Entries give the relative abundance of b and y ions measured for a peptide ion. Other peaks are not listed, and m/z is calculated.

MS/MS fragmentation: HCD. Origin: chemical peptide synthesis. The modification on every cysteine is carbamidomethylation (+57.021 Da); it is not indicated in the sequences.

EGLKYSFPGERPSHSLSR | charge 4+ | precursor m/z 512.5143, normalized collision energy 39
175.119	166	y1
187.071	59	b2
262.151	65	y2
300.167	32	y5 2+
375.235	57	y3
392.209	27	y7 2+
408.214	131	y11 3+
428.250	10	b4
462.267	245	y4
470.260	65	y8 2+
534.781	39	y9 2+
563.292	474	y10 2+
583.301	20	y15 3+
591.314	24	b5
599.326	21	y5
611.818	999	y11 2+
632.820	7	b11 2+
678.346	76	b6
685.352	62	y12 2+
686.358	43	y6
728.868	115	y13 2+
783.411	162	y7
793.392	10	b14 2+
810.400	73	y14 2+
825.414	16	b7
922.467	9	b8
1108.531	18	b10

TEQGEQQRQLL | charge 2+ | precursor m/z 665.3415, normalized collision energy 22
132.102	25	y1
231.098	159	b2
245.186	91	y2
359.156	122	b3
373.245	37	y3
416.178	25	b4
479.223	19	b8 2+
529.346	125	y4
543.252	476	b9 2+
545.220	74	b5
550.296	542	y9 2+
599.794	999	b10 2+
614.818	39	y10 2+
657.404	67	y5
673.279	56	b6
785.463	115	y6
801.337	51	b7
914.505	39	y7
957.438	74	b8
971.527	236	y8
1085.497	92	b9
1099.585	90	y9

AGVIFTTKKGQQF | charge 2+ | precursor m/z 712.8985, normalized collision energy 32
129.066	18	b2
166.086	38	y1
228.134	999	b3
294.145	76	y2
341.218	224	b4
418.735	17	y7 2+
422.203	6	y3
469.259	83	y8 2+
479.225	7	y4
488.287	50	b5
502.300	7	b10 2+
542.793	273	y9 2+
566.330	32	b11 2+
589.334	27	b6
599.335	285	y10 2+
607.320	238	y5
630.359	28	b12 2+
648.869	49	y11 2+
677.380	48	y12 2+
690.382	30	b7
735.415	144	y6
818.477	19	b8
836.462	196	y7
937.510	397	y8
946.572	21	b9
1003.594	17	b10
1084.579	464	y9
1131.652	45	b11
1197.663	91	y10

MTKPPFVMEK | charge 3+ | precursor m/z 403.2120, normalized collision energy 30
147.113	314	y1
233.095	65	b2
276.155	152	y2
375.696	107	y6 2+
407.196	260	y3
424.223	705	y7 2+
458.243	20	b4
488.270	71	y8 2+
506.264	217	y4
653.333	105	y5
702.364	71	b6
750.385	324	y6
847.438	999	y7

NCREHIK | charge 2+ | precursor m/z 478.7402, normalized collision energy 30
147.113	703	y1
260.197	321	y2
275.081	23	b2
349.145	665	b5 2+
397.256	47	y3
405.687	199	b6 2+
421.719	69	y6 2+
431.182	32	b3
526.298	24	y4
560.225	118	b4
682.399	35	y5
697.283	999	b5
810.368	354	b6

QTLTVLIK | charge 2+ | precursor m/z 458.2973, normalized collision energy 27
147.113	621	y1
230.114	102	b2
260.197	394	y2
287.202	31	y5 2+
343.198	15	b3
343.744	113	y6 2+
373.281	562	y3
394.268	18	y7 2+
444.245	4	b4
472.349	526	y4
543.314	11	b5
573.397	999	y5
656.398	12	b6
686.481	556	y6
787.529	152	y7

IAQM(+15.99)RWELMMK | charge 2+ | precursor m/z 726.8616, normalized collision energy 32
147.113	963	y1
185.128	169	b2
278.153	999	y2
313.187	97	b3
409.194	457	y3
466.226	404	b7 2+
522.278	173	y4
522.768	353	b8 2+
616.324	106	b5
670.320	237	y10 2+
837.400	93	y6
931.445	494	b7
993.501	107	y7
1044.530	471	b8
1175.570	676	b9
1306.610	210	b10

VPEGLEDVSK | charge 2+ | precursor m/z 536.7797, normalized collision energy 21
147.113	11	y1
197.128	60	b2
234.145	19	y2
326.171	36	b3
333.213	35	y3
345.687	2	y6 2+
383.193	6	b4
438.719	17	y8 2+
448.240	12	y4
487.245	999	y9 2+
496.277	13	b5
577.283	19	y5
625.319	5	b6
690.367	7	y6
740.346	23	b7
747.388	50	y7
839.415	7	b8
876.431	85	y8
926.447	5	b9
973.484	41	y9

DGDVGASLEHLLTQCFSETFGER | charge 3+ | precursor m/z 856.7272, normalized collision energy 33
173.056	165	b2
175.119	159	y1
288.083	999	b3
361.183	116	y3
444.173	57	b5
508.251	56	y4
515.210	47	b6
609.299	207	y5
738.342	109	y6
825.374	344	y7
862.907	124	y14 2+
972.442	306	y8
981.427	48	b10
1027.486	105	y17 2+
1063.005	74	y18 2+
1091.515	313	y19 2+
1094.511	71	b11
1132.473	234	y9
1207.595	82	b12
1260.531	88	y10
1308.643	49	b13
1361.579	257	y11
1474.663	146	y12
1587.747	62	y13

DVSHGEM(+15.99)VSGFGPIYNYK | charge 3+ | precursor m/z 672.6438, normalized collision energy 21
147.113	80	y1
215.103	28	b2
302.135	19	b3
310.176	57	y2
386.650	258	b7 2+
399.213	799	y6 2+
424.219	99	y3
427.724	624	y7 2+
436.184	293	b8 2+
479.700	550	b9 2+
501.258	266	y8 2+
508.211	250	b10 2+
529.769	154	y9 2+
573.285	160	y10 2+
581.745	236	b11 2+
587.282	265	y4
610.256	477	b12 2+
622.819	24	y11 2+
625.258	44	b6
658.782	39	b13 2+
700.366	83	y5
715.324	59	b14 2+
772.293	287	b7
796.856	42	b15 2+
797.419	999	y6
854.441	981	y7
871.361	295	b8
935.409	40	b17 2+
958.393	181	b9
1001.509	197	y8
1015.415	446	b10
1058.531	418	y9
1145.563	202	y10
1162.483	210	b11
1219.505	182	b12

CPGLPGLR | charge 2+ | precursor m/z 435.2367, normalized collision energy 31
175.119	167	y1
221.642	80	y4 2+
258.091	61	b2
288.203	158	y2
315.112	260	b3
345.224	38	y3
355.221	256	y7 2+
428.196	48	b4
442.277	999	y4
555.361	90	y5
612.383	584	y6
709.436	239	y7